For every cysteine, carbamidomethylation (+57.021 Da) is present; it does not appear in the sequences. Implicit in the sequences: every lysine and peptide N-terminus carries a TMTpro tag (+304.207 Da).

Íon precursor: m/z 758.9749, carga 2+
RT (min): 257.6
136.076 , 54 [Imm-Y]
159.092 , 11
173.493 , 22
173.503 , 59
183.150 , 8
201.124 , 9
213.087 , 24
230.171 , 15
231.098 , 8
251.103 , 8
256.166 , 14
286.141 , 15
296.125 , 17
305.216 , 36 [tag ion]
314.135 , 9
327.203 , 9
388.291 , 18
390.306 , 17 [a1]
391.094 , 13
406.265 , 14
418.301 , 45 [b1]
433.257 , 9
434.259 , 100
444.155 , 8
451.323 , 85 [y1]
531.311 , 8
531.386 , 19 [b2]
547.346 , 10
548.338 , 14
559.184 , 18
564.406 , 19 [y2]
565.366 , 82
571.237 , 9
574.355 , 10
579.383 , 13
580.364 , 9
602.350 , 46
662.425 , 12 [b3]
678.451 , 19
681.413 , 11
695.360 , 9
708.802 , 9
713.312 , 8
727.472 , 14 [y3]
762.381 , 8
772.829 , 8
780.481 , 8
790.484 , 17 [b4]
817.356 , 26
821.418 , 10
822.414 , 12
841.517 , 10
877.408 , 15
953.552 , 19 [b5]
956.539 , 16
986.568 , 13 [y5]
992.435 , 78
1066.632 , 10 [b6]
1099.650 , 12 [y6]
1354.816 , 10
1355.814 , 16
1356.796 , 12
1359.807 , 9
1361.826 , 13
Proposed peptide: LIMQYLK
Chance of being right: 99%
Mods: only the fixed ones; Theoretical neutral mass: 1515.9344 Da; Error: +0.6 ppm; Explained intensity: 29%; Bonds covered: 6 of 6; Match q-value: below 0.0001; Species: Mus musculus; Observed mass: 1515.935 Da

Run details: The sample was sourced from Mus musculus. The proteins were cleaved with trypsin. Tandem mass spectra were obtained on Orbitrap Fusion by means of HCD fragmentation.